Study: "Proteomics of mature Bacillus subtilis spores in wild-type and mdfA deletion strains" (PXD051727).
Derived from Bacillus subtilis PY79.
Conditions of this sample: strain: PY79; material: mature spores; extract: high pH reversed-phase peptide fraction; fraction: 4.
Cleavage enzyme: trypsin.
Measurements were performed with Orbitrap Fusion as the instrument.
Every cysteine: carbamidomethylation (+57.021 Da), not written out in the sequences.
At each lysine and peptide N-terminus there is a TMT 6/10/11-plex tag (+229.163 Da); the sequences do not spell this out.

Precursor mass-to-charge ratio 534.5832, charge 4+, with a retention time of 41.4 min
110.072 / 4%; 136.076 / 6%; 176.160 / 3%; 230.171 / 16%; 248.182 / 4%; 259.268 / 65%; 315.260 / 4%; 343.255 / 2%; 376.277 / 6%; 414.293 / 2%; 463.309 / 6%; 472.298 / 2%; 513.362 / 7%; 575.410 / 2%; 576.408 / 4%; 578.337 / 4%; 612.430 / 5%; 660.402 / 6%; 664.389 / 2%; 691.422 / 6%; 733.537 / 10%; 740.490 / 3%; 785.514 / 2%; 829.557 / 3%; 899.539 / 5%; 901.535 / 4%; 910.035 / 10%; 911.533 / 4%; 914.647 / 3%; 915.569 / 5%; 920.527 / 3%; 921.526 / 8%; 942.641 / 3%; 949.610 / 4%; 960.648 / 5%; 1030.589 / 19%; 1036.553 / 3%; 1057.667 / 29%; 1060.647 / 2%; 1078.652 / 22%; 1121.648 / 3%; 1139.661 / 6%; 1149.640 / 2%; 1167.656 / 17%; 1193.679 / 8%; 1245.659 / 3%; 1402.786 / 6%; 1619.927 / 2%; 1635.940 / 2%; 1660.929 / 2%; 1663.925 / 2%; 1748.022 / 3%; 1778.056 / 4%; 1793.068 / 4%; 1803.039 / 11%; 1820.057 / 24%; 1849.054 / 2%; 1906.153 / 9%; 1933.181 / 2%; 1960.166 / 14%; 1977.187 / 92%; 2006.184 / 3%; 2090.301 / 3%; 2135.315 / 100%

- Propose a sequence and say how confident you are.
  - IEKLN[+0.9840]ETDKK | 99%

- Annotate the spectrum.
  cleaved tag = 230.17; a1 = 315.26; b1 = 343.26; y1 = 376.28; b4-NH3²⁺ = 463.31; b2 = 472.30; y2 = 733.54; b3 = 829.56; a4 = 914.65; b4 = 942.64; y4 = 949.61; b5 = 1057.67; y5-H2O = 1060.65; y5 = 1078.65; y6 = 1193.68; b8 = 1402.79; y9 = 1793.07; precursor = 2135.32

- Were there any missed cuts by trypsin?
  2 missed: after K3 and K9.

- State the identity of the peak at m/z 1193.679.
  Peak m/z 1193.679 -> y6: the last 6 residues (NETDKK), charge 1+.

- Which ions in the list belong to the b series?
  b1, b2, b3, b4, b5 and b8.